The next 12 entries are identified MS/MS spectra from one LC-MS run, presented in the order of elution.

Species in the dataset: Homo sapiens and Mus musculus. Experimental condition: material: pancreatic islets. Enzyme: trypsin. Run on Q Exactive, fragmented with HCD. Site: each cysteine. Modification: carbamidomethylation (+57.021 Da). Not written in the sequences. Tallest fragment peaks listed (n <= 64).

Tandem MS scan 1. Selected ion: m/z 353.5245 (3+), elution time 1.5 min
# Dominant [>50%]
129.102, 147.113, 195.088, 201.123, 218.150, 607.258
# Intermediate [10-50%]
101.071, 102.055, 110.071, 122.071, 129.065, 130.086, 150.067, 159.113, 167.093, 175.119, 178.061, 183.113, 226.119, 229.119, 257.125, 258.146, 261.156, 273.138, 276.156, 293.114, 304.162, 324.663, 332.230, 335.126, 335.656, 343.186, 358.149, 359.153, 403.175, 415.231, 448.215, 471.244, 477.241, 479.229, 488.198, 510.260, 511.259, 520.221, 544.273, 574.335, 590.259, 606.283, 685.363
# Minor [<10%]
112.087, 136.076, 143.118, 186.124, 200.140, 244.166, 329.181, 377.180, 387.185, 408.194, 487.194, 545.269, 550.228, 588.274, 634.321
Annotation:
| m/z | ion |
|---|---|
| 101.071 | imm. Q |
| 102.055 | imm. E |
| 129.102 | y1-H2O |
| 130.086 | y1-NH3 |
| 147.113 | y1 |
| 201.123 | a2 |
| 229.119 | b2 |
| 257.125 | internal GAQ |
| 258.146 | a3 |
| 332.230 | y3 |
| 343.186 | y6-NH3++ |
| 448.215 | b9-NH3++ |
| 471.244 | y9-H2O++ |
| 574.335 | y5 |
| 685.363 | y6-NH3 |
ID: VEGAQNQGKK
Reliability: probable
Monoisotopic mass: 1057.5516 Da | Cleavages seen: 4 of 9 | Order not shown by the fragments: V1-E2, G3-Q5, N6-Q7, G8-K9

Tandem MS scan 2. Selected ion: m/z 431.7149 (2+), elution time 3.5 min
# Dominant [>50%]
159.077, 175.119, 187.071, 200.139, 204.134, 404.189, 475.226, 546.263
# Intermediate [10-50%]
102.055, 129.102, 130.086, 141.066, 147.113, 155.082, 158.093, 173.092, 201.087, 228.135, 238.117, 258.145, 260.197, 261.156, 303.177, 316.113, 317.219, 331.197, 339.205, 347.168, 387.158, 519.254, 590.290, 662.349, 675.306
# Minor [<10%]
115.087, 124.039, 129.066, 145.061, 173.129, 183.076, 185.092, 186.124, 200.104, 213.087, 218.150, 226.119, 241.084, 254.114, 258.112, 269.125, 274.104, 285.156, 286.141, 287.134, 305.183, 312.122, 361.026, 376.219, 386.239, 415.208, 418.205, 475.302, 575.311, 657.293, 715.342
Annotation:
| m/z | ion |
|---|---|
| 102.055 | imm. E |
| 129.102 | y1-H2O |
| 130.086 | y1-NH3 |
| 147.113 | y1 |
| 173.092 | a2 |
| 183.076 | b2-H2O |
| 200.139 | y2-H2O |
| 201.087 | b2 |
| 218.150 | y2 |
| 305.183 | y3 |
| 376.219 | y4 |
| 575.311 | y6 |
| 662.349 | y7 |
ID: AESAQASAK
Reliability: probable
Monoisotopic mass: 861.4192 Da | Cleavages seen: 6 of 8 | Order not shown by the fragments: A1-E2, A4-Q5
Probable co-eluting peptide: GEEAAGGDR (2+, m/z 431.19): y1 175.119, b2 187.071, b3 316.113, y3 347.168, y4 404.189, y5 475.226, y6 546.263, y7 675.306

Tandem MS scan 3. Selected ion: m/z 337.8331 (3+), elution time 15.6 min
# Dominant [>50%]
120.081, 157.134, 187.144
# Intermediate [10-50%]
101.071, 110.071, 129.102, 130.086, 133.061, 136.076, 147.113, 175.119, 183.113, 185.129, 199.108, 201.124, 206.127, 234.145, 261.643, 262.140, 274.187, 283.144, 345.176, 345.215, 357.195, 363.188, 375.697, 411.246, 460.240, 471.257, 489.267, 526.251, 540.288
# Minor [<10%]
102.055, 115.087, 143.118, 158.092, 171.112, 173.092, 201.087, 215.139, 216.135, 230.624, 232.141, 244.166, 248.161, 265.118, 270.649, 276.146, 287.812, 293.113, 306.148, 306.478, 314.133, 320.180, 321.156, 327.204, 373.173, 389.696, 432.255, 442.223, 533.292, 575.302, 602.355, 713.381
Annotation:
| m/z | ion |
|---|---|
| 101.071 | imm. Q |
| 102.055 | imm. E |
| 110.071 | imm. H |
| 158.092 | y1-NH3 |
| 175.119 | y1 |
| 206.127 | y3++ |
| 261.643 | y4-H2O++ |
| 270.649 | y4++ |
| 274.187 | y2 |
| 320.180 | y5++ |
| 375.697 | y6-H2O++ |
| 411.246 | y3 |
| 540.288 | y4 |
ID: DQEVEHVR
Reliability: probable
Monoisotopic mass: 1010.4781 Da | Cleavages seen: 5 of 7 | Order not shown by the fragments: D1-E3

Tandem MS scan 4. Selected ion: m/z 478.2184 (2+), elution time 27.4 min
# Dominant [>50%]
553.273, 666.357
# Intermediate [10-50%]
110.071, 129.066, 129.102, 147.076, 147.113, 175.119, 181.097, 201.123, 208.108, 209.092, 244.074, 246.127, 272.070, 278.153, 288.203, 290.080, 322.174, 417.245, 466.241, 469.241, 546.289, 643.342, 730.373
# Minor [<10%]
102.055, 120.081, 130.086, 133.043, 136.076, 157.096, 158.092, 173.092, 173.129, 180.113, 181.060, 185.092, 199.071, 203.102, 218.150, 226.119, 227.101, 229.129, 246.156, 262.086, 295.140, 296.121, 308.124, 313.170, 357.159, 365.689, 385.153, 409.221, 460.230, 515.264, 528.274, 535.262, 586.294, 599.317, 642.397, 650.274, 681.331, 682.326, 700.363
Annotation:
| m/z | ion |
|---|---|
| 102.055 | a1 |
| 133.043 | imm. C(cam) |
| 136.076 | imm. Y |
| 158.092 | y1-NH3 |
| 175.119 | y1 |
| 229.129 | y2-NH3 |
| 246.156 | y2 |
| 262.086 | a2 |
| 272.070 | b2-H2O |
| 290.080 | b2 |
| 308.124 | internal SGY |
| 385.153 | b3-H2O |
| 409.221 | y3 |
| 466.241 | y4 |
| 535.262 | y5-H2O |
| 553.273 | y5 |
| 666.357 | y6 |
ID: ECISGYAR
Reliability: confident
Monoisotopic mass: 954.4229 Da | Cleavages seen: 6 of 7 | Taxon: Homo sapiens | Order not shown by the fragments: E1-C2

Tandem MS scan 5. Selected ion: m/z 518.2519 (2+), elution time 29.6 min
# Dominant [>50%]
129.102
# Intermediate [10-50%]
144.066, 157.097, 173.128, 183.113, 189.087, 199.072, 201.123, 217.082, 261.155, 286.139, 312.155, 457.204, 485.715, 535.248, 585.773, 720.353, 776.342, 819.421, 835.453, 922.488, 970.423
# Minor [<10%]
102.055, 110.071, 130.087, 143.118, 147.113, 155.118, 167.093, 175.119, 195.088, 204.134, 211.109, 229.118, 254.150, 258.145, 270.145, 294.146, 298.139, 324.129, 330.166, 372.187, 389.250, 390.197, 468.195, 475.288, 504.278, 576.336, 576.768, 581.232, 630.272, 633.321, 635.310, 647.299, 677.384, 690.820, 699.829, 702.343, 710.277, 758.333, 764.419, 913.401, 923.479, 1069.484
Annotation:
| m/z | ion |
|---|---|
| 102.055 | imm. E |
| 175.119 | y1 |
| 189.087 | a2 |
| 199.072 | b2-H2O |
| 217.082 | b2 |
| 298.139 | b3-H2O |
| 389.250 | y3 |
| 504.278 | y4 |
| 633.321 | y5 |
| 702.343 | y6-H2O |
| 720.353 | y6 |
| 819.421 | y7 |
ID: DTVSEDTIR
Reliability: confident
Monoisotopic mass: 1034.4880 Da | Cleavages seen: 6 of 8 | Taxon: Homo sapiens | Order not shown by the fragments: D1-T2, T7-I8
Probable co-eluting peptide: GVEVTVGHEQEEGGK (3+, m/z 518.92): y1 147.113, b2 157.097, y2 204.134, y3 261.155, b3 286.139, y4 390.197, y6 647.299, y7 776.342, y8 913.401, y9 970.423, y10 1069.484

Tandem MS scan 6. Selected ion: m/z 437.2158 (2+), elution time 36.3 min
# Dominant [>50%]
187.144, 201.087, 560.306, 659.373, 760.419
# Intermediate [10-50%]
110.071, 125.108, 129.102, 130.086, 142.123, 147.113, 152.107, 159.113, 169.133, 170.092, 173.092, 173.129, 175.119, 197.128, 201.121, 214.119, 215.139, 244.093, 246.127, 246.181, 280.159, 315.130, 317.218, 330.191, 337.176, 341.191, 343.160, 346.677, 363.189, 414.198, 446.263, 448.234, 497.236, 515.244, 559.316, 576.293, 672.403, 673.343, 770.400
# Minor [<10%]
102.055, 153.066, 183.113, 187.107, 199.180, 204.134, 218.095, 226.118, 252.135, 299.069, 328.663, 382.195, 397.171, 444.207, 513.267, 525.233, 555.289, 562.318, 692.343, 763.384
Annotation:
| m/z | ion |
|---|---|
| 173.092 | a2 |
| 175.119 | y1 |
| 201.087 | b2 |
| 328.663 | y5-NH3++ |
| 337.176 | y5++ |
| 448.234 | y3 |
| 576.293 | y4 |
| 673.343 | y5 |
ID: (ac)-ASPQLCR
Reliability: probable
Monoisotopic mass: 872.4174 Da | Cleavages seen: 4 of 6 | Taxon: Homo sapiens | Order not shown by the fragments: A1-S2, L5-C6

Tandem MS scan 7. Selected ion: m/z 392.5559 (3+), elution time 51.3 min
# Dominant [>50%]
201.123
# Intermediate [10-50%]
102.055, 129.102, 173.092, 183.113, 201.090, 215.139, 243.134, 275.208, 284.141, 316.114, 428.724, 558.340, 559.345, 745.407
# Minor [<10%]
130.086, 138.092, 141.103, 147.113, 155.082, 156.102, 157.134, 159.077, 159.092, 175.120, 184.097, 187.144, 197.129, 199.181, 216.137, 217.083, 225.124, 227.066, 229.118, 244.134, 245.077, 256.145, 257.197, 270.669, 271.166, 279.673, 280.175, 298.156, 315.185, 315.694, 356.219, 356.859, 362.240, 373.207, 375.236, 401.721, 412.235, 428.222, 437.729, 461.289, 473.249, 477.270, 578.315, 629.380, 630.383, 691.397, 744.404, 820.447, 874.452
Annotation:
| m/z | ion |
|---|---|
| 102.055 | imm. E |
| 129.102 | y1-H2O |
| 130.086 | y1-NH3 |
| 147.113 | y1 |
| 215.139 | a2 |
| 225.124 | b2-H2O |
| 243.134 | b2 |
| 257.197 | y2-H2O |
| 275.208 | y2 |
| 356.219 | b3 |
| 362.240 | y3 |
| 401.721 | y7-H2O++ |
| 477.270 | y4 |
| 578.315 | y5 |
| 691.397 | y6 |
| 820.447 | y7 |
ID: LELEITDSKK
Reliability: confident
Monoisotopic mass: 1174.6445 Da | Cleavages seen: 8 of 9 | Taxon: Homo sapiens | Order not shown by the fragments: L1-E2
Probable co-eluting peptide: DLAEDAPWKK (3+, m/z 391.54): b2 229.118, y3 461.289, y4 558.340, y5 629.380, y6 744.404

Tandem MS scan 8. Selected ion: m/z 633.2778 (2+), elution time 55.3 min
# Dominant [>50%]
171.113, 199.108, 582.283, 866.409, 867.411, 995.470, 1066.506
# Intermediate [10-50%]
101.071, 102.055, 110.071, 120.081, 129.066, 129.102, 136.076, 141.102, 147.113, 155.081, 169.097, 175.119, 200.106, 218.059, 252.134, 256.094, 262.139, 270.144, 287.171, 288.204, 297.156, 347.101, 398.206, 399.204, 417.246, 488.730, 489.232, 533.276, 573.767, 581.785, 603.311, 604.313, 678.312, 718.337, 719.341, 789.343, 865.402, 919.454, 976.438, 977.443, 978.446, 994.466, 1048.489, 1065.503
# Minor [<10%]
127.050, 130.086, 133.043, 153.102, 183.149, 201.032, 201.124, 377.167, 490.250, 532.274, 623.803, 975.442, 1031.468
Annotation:
| m/z | ion |
|---|---|
| 101.071 | imm. Q |
| 102.055 | imm. E |
| 129.102 | y1-H2O |
| 130.086 | y1-NH3 |
| 133.043 | imm. C(cam) |
| 147.113 | y1 |
| 218.059 | b2 |
| 262.139 | y2 |
| 347.101 | b3 |
| 377.167 | y3 |
| 490.250 | y4 |
| 678.312 | y6 |
| 789.343 | y7-NH3 |
| 919.454 | y8 |
| 1031.468 | y9-NH3 |
| 1048.489 | y9 |
ID: GCEIQGMLDDK
Reliability: probable
Monoisotopic mass: 1264.5428 Da | Cleavages seen: 7 of 10 | Order not shown by the fragments: G1-C2, I4-Q5, G6-M7

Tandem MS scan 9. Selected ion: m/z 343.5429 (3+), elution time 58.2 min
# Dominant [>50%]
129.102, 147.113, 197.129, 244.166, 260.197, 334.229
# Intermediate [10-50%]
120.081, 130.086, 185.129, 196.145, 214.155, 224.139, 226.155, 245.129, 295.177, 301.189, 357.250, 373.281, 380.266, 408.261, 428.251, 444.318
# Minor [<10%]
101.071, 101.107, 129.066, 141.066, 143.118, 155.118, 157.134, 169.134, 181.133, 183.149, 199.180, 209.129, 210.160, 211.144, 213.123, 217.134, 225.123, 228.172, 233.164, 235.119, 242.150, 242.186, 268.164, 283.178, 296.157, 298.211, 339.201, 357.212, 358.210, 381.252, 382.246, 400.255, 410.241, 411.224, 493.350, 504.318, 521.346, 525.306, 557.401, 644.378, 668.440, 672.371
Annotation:
| m/z | ion |
|---|---|
| 101.107 | a1 |
| 120.081 | imm. F |
| 129.102 | y1-H2O |
| 130.086 | y1-NH3 |
| 147.113 | y1 |
| 210.160 | b2-H2O |
| 211.144 | b2-NH3 |
| 226.155 | y2-H2O |
| 228.172 | b2 |
| 244.166 | y2 |
| 301.189 | y5++ |
| 339.201 | b3-H2O |
| 357.212 | b3 |
| 357.250 | y3 |
| 358.210 | internal PFI |
| 400.255 | a4 |
| 410.241 | b4-H2O |
| 411.224 | b4-NH3 |
| 428.251 | b4 |
| 504.318 | y4 |
| 525.306 | b5 |
| 644.378 | a6 |
| 672.371 | b6 |
ID: KVEAPFIPK
Reliability: confident
Monoisotopic mass: 1027.6066 Da | Cleavages seen: 7 of 8 | Order not shown by the fragments: K1-V2

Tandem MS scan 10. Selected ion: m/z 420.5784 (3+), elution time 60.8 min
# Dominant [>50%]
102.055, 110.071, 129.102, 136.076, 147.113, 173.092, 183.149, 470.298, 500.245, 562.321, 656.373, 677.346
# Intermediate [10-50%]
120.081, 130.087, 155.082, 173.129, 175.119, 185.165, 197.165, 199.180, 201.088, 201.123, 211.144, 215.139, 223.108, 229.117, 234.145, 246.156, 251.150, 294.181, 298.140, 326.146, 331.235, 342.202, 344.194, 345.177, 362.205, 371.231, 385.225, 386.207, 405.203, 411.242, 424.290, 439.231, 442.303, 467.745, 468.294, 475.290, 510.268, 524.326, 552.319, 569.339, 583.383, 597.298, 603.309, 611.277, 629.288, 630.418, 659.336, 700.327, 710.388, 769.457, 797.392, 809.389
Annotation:
| m/z | ion |
|---|---|
| 102.055 | imm. E |
| 129.102 | y1-H2O |
| 130.087 | y1-NH3 |
| 147.113 | y1 |
| 173.092 | y3-NH3++ |
| 234.145 | y2 |
| 342.202 | internal IEV |
| 344.194 | y3-H2O |
| 345.177 | y3-NH3 |
| 362.205 | y3 |
| 371.231 | b3 |
| 442.303 | a4 |
| 470.298 | b4 |
| 475.290 | y4 |
| 562.321 | y5 |
| 583.383 | b5 |
| 659.336 | y6-H2O |
| 677.346 | y6 |
ID: KIEVLDSLQSK
Reliability: confident
Monoisotopic mass: 1258.7133 Da | Cleavages seen: 8 of 10 | Taxon: Homo sapiens | Order not shown by the fragments: K1-E3
Probable co-eluting peptide: AELRDDPIISTHLAK (4+, m/z 420.48): b2 201.088, y3 331.235, y4 468.294, y5 569.339, y6 656.373, b6 700.327, y7 769.457

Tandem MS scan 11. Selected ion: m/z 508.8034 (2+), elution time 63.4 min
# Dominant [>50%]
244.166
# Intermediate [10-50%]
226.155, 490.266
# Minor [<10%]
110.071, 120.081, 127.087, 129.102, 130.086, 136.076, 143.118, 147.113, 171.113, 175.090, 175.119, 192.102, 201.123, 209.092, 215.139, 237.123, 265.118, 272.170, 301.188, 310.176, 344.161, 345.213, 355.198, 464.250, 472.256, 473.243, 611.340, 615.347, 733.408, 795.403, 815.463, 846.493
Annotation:
| m/z | ion |
|---|---|
| 129.102 | y1-H2O |
| 130.086 | y1-NH3 |
| 143.118 | a2 |
| 147.113 | y1 |
| 171.113 | b2 |
| 733.408 | y6 |
| 846.493 | y7 |
ID: GLIDEITKK
Reliability: probable
Monoisotopic mass: 1015.5914 Da | Cleavages seen: 3 of 8 | Taxon: Homo sapiens | Order not shown by the fragments: G1-L2, D4-K8

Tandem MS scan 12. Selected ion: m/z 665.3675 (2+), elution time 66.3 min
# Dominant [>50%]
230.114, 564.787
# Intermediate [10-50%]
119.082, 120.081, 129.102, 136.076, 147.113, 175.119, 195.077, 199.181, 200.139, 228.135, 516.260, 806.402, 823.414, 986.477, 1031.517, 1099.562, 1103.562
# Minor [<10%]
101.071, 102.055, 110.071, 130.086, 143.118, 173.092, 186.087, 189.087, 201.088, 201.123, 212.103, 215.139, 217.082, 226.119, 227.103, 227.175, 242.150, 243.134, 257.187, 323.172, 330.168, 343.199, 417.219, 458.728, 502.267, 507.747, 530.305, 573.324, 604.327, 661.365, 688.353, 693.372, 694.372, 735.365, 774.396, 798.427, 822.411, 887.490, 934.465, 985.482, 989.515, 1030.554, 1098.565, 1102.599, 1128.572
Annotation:
| m/z | ion |
|---|---|
| 102.055 | imm. E |
| 129.102 | y1-H2O |
| 130.086 | y1-NH3 |
| 147.113 | y1 |
| 199.181 | a2 |
| 227.175 | b2 |
| 573.324 | y5 |
| 774.396 | y7 |
| 887.490 | y8 |
| 1103.562 | y10 |
ID: LLSELSNPEISK
Reliability: probable
Monoisotopic mass: 1328.7187 Da | Cleavages seen: 5 of 11 | Taxon: Homo sapiens | Order not shown by the fragments: S3-E4, S6-N7, P8-S11
Probable co-eluting peptide: TQLYEYLQNR (2+, m/z 664.34): y1 175.119, b2 230.114, b3 343.199, y3 417.219, y4 530.305, y5 693.372, y6 822.411